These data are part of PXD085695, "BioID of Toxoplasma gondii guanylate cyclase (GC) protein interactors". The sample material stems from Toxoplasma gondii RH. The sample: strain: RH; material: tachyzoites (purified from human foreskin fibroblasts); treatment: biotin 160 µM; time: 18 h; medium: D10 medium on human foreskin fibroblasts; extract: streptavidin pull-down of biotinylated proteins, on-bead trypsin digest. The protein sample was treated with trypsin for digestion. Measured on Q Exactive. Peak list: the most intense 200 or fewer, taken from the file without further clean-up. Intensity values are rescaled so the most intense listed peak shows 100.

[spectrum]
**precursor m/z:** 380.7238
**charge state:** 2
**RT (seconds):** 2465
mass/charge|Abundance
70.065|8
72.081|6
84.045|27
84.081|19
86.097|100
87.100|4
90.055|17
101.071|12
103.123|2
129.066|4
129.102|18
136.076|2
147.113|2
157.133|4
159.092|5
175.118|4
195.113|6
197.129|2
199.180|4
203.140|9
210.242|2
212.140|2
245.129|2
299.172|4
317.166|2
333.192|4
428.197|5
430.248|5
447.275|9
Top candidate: KMGLQLA, 0.98
Theoretical neutral mass: 759.4313 Da
Explained intensity: 69%
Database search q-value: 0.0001
Organism: Toxoplasma gondii
Measured neutral mass: 759.433 Da
Residues the ladder does not order: K1-G3
Fragment assignments: 90.055 is y1+; 203.140 is y2+; 317.166 is b3+; 430.248 is b4+; 299.172 is int. GLQ; 84.045 is imm(Q-NH3); 84.081 is imm(K-NH3); 86.097 is imm(L/I); 101.071 is imm(Q); 87.100 is imm(L/I) isotope